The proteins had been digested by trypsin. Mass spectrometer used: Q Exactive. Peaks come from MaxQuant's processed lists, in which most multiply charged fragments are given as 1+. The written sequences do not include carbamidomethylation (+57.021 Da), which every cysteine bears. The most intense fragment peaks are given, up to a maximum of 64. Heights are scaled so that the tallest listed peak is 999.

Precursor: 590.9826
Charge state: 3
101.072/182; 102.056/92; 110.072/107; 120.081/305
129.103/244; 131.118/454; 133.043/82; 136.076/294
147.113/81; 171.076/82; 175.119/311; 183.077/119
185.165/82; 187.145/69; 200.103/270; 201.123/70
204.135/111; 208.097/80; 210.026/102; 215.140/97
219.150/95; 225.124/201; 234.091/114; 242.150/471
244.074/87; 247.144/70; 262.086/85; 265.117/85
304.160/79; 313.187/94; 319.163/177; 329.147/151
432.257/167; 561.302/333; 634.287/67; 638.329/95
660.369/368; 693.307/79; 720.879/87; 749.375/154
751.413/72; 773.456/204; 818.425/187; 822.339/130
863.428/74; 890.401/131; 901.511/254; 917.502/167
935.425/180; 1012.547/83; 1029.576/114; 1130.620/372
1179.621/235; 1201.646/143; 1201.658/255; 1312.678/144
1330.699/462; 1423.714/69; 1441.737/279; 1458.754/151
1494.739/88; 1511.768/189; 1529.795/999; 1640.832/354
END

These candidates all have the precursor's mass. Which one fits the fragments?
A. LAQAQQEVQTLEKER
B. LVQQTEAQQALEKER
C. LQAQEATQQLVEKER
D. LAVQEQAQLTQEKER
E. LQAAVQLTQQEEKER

LQAQEATQQLVEKER, listed as C.

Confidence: 99%
Annotated peaks:
  1529.795 y13
  242.150 b2
  1330.699 y11
  1130.620 y9
  660.369 y5
  1640.832 y14-NH3
  561.302 y4
  175.119 y1
  1441.737 y12-NH3
  200.103 internal QA
  1201.658 y10
  901.511 y7
  773.456 y6
  225.124 b2-NH3
  101.072 Imm-Q
  432.257 y3
  329.147 internal AQE
  1458.754 y12
  1312.678 y11-H2O
  1029.576 y8
  313.187 b3
  102.056 Imm-E
  720.879 y12-H2O++
  1012.547 y8-NH3
  304.160 y2